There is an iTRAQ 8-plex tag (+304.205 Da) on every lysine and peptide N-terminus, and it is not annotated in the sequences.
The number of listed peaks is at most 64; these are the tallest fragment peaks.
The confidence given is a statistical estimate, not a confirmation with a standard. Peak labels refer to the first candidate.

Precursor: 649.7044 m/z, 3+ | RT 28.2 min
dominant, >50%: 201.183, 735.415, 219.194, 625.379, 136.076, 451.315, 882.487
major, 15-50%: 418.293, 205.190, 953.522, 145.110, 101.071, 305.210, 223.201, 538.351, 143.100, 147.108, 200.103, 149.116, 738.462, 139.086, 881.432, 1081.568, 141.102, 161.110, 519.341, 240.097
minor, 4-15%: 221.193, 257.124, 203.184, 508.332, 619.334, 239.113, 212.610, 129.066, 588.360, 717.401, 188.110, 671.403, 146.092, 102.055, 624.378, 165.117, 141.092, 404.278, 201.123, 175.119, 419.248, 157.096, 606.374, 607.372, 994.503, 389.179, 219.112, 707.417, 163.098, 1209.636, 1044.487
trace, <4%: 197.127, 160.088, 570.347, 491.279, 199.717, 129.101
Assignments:
y1 451.315
y2 538.351
y3 625.379
y4 738.462
b1 418.293
b2 519.341
b3 606.374
b4 735.415
b5 882.487
b6 953.522
b7 1081.568
b8 1209.636
y3-H2O 607.372
b3-H2O 588.360
b4-H2O 717.401
a4 707.417
immonium Q 101.071
immonium E 102.055
intact tag 305.210
Candidate: LTSEFAQQLSSK
Estimated confidence: high, 99%
Mass error: -1.0 ppm
Share of listed intensity explained: 42%
Cleavages seen: 11 of 11
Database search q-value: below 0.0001
Precursor neutral mass: 1946.091 Da
Residues the ladder does not order: none

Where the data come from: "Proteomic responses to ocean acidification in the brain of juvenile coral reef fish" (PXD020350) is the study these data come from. Species sampled: Acanthochromis polyacanthus. The sample: material: whole brain; time: juvenile, 5 weeks old; extract: protein, tryptic peptides, SCX fractionated; mixed channels: control and elevated CO2 (short-term, long-term, inter-generational) for sensitive and tolerant parental phenotypes. Enzymatic digestion was performed using trypsin. The experiment used Q Exactive HF as its mass spectrometer.